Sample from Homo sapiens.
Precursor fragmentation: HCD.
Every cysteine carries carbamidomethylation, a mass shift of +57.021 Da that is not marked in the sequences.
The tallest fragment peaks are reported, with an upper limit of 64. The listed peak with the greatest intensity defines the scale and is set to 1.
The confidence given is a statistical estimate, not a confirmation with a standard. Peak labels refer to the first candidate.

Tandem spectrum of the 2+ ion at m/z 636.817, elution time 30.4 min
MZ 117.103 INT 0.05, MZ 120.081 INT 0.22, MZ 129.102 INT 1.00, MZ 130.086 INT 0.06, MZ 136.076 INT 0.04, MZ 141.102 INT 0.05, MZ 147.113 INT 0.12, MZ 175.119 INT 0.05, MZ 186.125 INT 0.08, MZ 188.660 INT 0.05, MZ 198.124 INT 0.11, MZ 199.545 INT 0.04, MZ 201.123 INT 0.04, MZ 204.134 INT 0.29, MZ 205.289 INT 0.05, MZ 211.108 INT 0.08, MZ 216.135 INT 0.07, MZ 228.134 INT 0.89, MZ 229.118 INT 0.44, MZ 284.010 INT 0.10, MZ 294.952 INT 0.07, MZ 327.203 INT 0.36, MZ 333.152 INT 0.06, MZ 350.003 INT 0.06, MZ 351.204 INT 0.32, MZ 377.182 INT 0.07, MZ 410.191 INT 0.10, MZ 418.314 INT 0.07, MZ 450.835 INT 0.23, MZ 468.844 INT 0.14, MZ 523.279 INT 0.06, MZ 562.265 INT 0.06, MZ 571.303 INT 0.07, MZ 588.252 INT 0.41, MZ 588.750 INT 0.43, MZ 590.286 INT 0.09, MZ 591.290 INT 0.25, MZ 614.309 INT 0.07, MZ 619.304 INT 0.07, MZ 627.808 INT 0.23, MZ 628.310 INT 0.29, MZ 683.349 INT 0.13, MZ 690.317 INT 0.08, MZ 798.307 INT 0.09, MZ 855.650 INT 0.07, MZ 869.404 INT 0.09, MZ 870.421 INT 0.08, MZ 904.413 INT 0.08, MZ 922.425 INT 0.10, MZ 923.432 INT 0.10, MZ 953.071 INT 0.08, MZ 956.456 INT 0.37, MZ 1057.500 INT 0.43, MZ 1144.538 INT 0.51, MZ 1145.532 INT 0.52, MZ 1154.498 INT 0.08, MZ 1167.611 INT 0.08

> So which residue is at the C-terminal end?
That is lysine (K).

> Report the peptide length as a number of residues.
Number of residues: 12.

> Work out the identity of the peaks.
120.081 is immonium F; 129.102 is y_1-H2O; 130.086 is y_1-NH3; 147.113 is y_1; 186.125 is y_2-H2O; 198.124 is b_2-H2O; 204.134 is y_2; 216.135 is b_2; 351.204 is y_3; 590.286 is b_6; 627.808 is p-H2O++; 628.310 is p-NH3++; 683.349 is y_6; 869.404 is y_8; 904.413 is b_9-H2O; 922.425 is b_9; 923.432 is b_9 M+1; 956.456 is y_9; 1057.500 is y_10; 1144.538 is y_11; 1145.532 is y_11 M+1

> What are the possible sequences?
KSTSGEGFQFGK 99%

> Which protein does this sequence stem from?
RANBP2-like and GRIP domain-containing protein 1 (RGPD1, P0DJD0), residues 961 to 972 (other genes whose proteins hold it: 6).

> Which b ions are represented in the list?
b2, b6 and b9.

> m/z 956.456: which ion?
Identity of m/z 956.456: y_9 - the last 9 residues (SGEGFQFGK), charge 1+.